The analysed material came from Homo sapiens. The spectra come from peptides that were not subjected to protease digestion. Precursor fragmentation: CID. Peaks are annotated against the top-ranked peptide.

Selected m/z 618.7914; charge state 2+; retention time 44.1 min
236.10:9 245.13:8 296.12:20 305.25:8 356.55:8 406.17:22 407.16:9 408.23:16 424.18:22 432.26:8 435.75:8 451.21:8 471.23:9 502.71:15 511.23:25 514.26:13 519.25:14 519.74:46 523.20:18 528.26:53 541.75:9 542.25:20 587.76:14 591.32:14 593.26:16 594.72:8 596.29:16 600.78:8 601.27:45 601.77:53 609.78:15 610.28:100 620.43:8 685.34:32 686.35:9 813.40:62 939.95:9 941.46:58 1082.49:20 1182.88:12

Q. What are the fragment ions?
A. {"296.12": "y2", "406.17": "y3-H2O", "407.16": "y3-NH3", "408.23": "b4", "424.18": "y3", "471.23": "b8 2+", "519.25": "b9-H2O 2+", "519.74": "b9-NH3 2+", "528.26": "b9 2+", "541.75": "y8 2+", "609.78": "prec-H2O 2+", "610.28": "prec-NH3 2+", "685.34": "b6", "813.40": "b7", "941.46": "b8", "1082.49": "y8"}

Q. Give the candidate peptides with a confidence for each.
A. GPPRNYQQNY (almost certain, 99%)